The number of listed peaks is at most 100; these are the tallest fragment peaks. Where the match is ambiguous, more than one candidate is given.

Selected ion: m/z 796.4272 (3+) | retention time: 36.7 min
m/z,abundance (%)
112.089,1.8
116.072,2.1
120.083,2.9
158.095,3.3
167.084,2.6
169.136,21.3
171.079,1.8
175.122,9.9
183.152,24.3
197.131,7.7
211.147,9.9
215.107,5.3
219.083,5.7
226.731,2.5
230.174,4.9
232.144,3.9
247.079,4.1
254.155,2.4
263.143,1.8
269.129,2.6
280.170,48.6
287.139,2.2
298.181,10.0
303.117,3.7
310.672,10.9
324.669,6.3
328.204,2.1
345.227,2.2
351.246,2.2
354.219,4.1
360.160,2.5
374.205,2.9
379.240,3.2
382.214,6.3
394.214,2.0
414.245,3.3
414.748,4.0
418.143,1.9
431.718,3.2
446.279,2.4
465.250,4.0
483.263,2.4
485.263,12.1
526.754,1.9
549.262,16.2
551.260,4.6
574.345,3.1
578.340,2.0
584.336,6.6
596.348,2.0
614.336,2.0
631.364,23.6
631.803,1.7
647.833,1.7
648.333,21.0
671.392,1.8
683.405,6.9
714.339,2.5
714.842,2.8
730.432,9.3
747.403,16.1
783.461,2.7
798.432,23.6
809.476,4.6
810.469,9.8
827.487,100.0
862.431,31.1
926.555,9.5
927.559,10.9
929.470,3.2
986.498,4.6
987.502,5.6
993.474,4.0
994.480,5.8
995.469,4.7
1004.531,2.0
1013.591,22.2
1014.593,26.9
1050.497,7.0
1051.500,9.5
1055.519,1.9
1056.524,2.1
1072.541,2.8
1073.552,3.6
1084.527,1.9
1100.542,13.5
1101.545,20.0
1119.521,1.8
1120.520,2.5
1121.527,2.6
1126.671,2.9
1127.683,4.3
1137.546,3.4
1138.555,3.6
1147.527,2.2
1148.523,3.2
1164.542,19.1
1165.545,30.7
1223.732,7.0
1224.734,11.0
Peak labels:
y1	175.122
y2	232.144
y3	345.227
y4	446.279
y6	574.345
y7	631.364
y8	730.432
y9	827.487
y9++	414.245
y10	926.555
y11	1013.591
y12	1126.671
y13	1223.732
b3	549.262
b4	648.333
b5	747.403
b6	862.431
b7	993.474
b8	1050.497
b9	1164.542
y1-NH3	158.095
y3-NH3	328.204
y7-NH3	614.336
y9-H2O	809.476
b3-CH4SO	485.263
b4-CH4SO	584.336
b5-CH4SO	683.405
b6-CH4SO	798.432
b7-CH4SO	929.470
b8-CH4SO	986.498
b9-CH4SO	1100.542
int(VP-CO)	169.136
int(PL-CO)	183.152
int(VP)	197.131
int(PL)	211.147
int(DV)	215.107
int(DM-CO)	219.083
int(DM)	247.079
int(PVG)	254.155
int(GNP)	269.129
int(PLS-H2O)	280.170
int(GGAT)	287.139
int(PLS)	298.181
int(MGN)	303.117
int(GNPL)	382.214
int(DMGN)	418.143
int(PVGGAT)	483.263
Imm-R-NH3	112.089
whole tag	230.174
y10 13C	927.559
b8-CH4SO 13C	987.502
y11 13C	1014.593
Rank 1: (tmt)-GM(ox)DVVDMGNPLSVPVGGATLGR, secure
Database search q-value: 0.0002
Source protein: ATP synthase subunit beta, chloroplastic (atpB, P19366)
Residues: 88-109
Protein's organism: Arabidopsis thaliana
Observed mass: 2386.260 Da
Stretches of unproven order: G1-D3, G17-A18

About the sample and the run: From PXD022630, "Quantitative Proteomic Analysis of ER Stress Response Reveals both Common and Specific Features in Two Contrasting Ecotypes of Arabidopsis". Source organism: Arabidopsis thaliana. Experimental condition: material: whole seedlings. Cleavage enzyme: trypsin. Spectra from Q Exactive, fragmentation method HCD.